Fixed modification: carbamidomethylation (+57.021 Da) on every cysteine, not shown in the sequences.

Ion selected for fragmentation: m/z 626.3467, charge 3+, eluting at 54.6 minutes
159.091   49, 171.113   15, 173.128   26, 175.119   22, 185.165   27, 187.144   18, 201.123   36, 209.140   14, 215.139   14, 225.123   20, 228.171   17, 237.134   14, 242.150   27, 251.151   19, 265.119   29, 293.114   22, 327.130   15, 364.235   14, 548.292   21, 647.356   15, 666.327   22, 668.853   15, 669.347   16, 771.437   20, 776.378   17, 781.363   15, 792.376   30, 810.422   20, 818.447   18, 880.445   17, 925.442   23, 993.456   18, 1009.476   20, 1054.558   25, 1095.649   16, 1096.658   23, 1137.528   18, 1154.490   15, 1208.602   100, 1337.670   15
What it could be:
#1 LQSLVKPSVDYVCQLK (fairly high, 90%)
Matched intensity: 29%; Bond coverage: 7 of 15; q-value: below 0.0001; Source protein: Glutathione S-transferase LANCL1 (LANCL1, A0A6J2CS56); Organism: Zalophus californianus; Stretches of unproven order: L1-Q2, S3-V5, P7-V9, C13-K16
Interpreted peaks:
ion	m/z
y4	548.292
y5	647.356
y6	810.422
y7	925.442
y10	1208.602
y11++	668.853
y14++	818.447
b2	242.150
b2-NH3	225.123

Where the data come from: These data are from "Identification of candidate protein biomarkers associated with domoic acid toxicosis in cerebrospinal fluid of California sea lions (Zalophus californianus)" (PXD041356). Sample: Zalophus californianus. Conditions of this sample: material: cerebrospinal fluid; setting: stranded animals in rehabilitation, collected post-mortem. The protease here was trypsin. Run on Orbitrap Fusion Lumos.